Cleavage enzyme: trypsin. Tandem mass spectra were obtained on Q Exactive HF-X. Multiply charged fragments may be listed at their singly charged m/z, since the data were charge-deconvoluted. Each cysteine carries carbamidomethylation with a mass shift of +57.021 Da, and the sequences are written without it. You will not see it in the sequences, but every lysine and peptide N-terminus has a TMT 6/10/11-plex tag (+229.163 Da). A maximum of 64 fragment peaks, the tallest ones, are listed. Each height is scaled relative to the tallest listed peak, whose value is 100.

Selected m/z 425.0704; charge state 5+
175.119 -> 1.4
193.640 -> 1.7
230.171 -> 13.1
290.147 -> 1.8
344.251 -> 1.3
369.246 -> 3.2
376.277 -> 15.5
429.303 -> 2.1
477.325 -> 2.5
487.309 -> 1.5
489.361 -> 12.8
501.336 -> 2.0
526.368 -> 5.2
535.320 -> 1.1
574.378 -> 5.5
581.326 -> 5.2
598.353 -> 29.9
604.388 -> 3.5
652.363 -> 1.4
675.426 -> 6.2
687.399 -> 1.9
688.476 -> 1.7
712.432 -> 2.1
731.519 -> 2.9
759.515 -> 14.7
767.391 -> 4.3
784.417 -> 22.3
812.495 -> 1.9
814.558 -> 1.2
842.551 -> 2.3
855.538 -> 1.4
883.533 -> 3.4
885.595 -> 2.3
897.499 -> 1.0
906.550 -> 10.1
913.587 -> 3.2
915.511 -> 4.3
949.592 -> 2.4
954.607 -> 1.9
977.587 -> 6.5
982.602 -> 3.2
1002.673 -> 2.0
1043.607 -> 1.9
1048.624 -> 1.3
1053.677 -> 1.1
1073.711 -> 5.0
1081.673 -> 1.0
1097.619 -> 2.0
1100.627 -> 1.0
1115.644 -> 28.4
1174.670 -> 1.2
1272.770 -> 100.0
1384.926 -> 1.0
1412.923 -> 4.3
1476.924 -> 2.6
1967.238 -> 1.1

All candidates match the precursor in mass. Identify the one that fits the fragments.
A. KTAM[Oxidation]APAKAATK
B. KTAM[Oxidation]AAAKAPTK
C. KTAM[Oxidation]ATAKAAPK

Option B: KTAM[Oxidation]AAAKAPTK. b and y ions matched: 6 for A, 11 for B and 5 for C.

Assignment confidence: very high, 99%
Marked peaks: 376.277 = y_1; 477.325 = y_2; 574.378 = y_3; 1002.673 = y_5; 1073.711 = y_6; 688.476 = b_2; 759.515 = b_3; 906.550 = b_4; 977.587 = b_5; 1048.624 = b_6; 1476.924 = b_8; 842.551 = b_4-CH4SO; 913.587 = b_5-CH4SO; 1412.923 = b_8-CH4SO; 731.519 = a_3; 949.592 = a_5; 230.171 = whole tag